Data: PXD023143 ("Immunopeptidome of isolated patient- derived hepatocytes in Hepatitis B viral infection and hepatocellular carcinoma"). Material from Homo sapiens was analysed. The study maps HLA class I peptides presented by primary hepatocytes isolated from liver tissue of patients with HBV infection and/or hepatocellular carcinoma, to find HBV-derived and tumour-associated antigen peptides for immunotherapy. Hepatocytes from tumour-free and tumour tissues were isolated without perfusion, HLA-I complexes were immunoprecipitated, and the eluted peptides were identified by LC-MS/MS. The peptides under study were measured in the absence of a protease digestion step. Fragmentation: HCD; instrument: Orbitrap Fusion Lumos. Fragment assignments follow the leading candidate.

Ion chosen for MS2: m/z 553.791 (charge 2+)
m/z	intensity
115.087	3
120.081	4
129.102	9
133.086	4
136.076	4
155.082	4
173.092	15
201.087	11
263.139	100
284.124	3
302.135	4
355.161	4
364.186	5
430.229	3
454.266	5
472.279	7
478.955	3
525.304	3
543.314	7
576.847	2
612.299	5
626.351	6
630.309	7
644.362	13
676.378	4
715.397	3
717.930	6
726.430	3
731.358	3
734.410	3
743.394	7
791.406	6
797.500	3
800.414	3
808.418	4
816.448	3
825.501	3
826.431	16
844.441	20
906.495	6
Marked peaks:
y2 +PF 263.139
y3 +T 364.186
y6 +KEL 734.410
y8 +TA 906.495
b2 +AE 201.087
b3 +T 302.135
b6 +AKE 630.309
b7 +L 743.394
b8 +T 844.441
b3-H2O 284.124
b4-H2O 355.161
b6-H2O 612.299
b8-H2O 826.431
a2 173.092
a7 715.397
a8 816.448
int ETAK 430.229
int KELT 472.279
immonium F 120.081
Peptide: AETAKELTPF
Certainty: 99%
Modifications: none
Calculated monoisotopic mass: 1105.5655 Da
Share of listed intensity explained: 70%
Organism: Homo sapiens
Order not fixed by the main ion series: A1-E2, K5-E6, P9-F10